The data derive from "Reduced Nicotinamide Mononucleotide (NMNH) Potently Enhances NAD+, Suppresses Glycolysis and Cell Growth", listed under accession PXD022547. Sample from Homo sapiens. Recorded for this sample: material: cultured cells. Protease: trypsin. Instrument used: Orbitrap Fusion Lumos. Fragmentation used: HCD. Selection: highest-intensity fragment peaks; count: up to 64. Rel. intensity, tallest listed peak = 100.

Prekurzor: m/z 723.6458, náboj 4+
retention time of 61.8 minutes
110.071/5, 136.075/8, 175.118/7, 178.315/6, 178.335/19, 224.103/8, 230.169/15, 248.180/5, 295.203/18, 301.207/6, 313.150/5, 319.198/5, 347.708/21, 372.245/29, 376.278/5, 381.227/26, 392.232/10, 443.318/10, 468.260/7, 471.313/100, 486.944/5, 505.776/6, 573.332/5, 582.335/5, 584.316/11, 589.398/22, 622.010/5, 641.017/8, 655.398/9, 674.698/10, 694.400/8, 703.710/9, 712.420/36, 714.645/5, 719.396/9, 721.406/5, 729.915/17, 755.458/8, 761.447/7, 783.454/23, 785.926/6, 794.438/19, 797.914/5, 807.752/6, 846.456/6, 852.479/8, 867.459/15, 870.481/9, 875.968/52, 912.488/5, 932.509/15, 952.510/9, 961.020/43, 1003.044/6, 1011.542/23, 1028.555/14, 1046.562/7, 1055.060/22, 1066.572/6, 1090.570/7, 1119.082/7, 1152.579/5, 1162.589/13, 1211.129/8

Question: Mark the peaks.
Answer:
136.08 → Imm-Y
175.12 → y1
230.17 → intact tag
295.20 → y3(2+)
301.21 → b1
313.15 → int(PSGA)
372.25 → b2
381.23 → y5(2+)
443.32 → a3
471.31 → b3
486.94 → y11(3+)
573.33 → y8(2+)
584.32 → y13(3+)
589.40 → y3
622.01 → y14(3+)
641.02 → y15(3+)
655.40 → b5
674.70 → y16(3+)
694.40 → y10(2+)
703.71 → y17(3+)
712.42 → b6
719.40 → p-NH3(4+)
721.41 → y11-NH3(2+)
729.92 → y11(2+)
755.46 → a7
761.45 → y5
783.45 → b7
785.93 → y12-NH3(2+)
794.44 → y12(2+)
807.75 → y21(3+)
852.48 → b8-H2O
867.46 → y13-NH3(2+)
870.48 → b8
875.97 → y13(2+)
932.51 → y14(2+)
952.51 → y15-NH3(2+)
961.02 → y15(2+)
1011.54 → y16(2+)
1028.56 → b10
1055.06 → y17(2+)
1090.57 → y18(2+)
1119.08 → y19(2+)
1211.13 → y21(2+)

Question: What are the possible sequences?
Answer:
* [TMT6plex]-AAVPSGASTGIYEALELRDGDK[TMT6plex]GR (high)

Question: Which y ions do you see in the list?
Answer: y1, y3, y5, y8, y10, y11, y12, y13, y14, y15, y16, y17, y18, y19 and y21.

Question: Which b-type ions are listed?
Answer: b1, b2, b3, b5, b6, b7, b8 and b10.

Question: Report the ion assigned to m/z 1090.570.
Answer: The peak at m/z 1090.570 comes from y18(2+), that is, the last 18 residues (ASTGIYEALELRDGDKGR), charge 2+.

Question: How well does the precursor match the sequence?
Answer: The error is -0.5 ppm relative to the theoretical m/z of 723.6461.